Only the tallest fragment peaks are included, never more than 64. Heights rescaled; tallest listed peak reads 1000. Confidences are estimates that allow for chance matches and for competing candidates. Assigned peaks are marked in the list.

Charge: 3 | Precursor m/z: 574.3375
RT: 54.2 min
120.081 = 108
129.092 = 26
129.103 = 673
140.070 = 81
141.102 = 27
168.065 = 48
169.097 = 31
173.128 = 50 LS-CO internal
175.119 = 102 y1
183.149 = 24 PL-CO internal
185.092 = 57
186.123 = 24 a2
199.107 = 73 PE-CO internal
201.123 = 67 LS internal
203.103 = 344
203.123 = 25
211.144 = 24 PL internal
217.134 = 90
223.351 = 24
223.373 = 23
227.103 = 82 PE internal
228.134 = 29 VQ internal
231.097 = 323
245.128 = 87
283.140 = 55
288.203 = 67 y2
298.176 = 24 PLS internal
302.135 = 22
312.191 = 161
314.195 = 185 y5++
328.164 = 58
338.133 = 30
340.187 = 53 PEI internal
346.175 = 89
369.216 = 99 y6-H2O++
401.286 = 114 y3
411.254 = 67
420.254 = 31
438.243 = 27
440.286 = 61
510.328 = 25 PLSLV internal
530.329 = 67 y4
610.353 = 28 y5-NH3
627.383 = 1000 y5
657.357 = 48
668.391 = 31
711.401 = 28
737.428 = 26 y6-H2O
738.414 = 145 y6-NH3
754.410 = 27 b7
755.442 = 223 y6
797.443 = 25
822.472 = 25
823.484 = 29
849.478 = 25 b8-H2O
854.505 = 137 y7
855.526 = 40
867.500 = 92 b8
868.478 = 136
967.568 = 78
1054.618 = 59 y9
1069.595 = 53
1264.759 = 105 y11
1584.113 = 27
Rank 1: VNGK(+58.01)PLSLVQPEILR
Estimated probability: 65%
Competing matches: (+58.01)-VNGKPLSLVQPEILR, 5%
Same sequence; the site is what is uncertain.

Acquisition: The sample was obtained from Verticillium dahliae JR2. The sample: strain: JR2; material: mycelium; medium: simulated xylem medium (liquid); time: 2 days. The digestion used trypsin. Instrument: Q Exactive HF, HCD.